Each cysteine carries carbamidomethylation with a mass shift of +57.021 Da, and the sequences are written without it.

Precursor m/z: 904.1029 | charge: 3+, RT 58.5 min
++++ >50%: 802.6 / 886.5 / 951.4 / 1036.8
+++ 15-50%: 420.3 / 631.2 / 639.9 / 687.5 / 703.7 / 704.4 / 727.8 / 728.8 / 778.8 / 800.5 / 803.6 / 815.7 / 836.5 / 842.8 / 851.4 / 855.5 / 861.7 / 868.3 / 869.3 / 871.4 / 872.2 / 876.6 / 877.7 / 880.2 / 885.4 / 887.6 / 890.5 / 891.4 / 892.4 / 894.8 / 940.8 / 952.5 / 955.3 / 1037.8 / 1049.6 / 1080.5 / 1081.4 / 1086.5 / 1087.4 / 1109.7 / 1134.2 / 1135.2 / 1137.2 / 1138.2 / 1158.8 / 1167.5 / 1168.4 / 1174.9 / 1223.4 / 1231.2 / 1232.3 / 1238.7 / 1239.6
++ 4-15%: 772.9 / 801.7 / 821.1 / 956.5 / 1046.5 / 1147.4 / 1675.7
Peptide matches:
1) VPPGIGPAIPEEDTVESASDESLGESK: low, 60%
Explained peaks: 420.3 y4; 951.4 y9; 1109.7 y11; 1238.7 y12; 955.3 y18^2+; 802.6 b9; 687.5 b14^2+; 1174.9 b24^2+; 727.8 b15-H2O^2+; 871.4 b18-H2O^2+; 1080.5 b22-H2O^2+; 1137.2 b23-H2O^2+; 803.6 b9 13C; 952.5 y9 13C

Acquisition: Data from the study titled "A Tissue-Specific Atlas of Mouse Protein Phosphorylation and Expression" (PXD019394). The origin of the sample is Mus musculus. Recorded for this sample: run type: fraction series; material: brain; extract: whole proteome, in-gel tryptic digest; fraction: 4. The proteins underwent trypsin digestion. These are CID spectra acquired on LTQ Orbitrap. Fragments were measured at unit resolution, so match them within 0.5 m/z.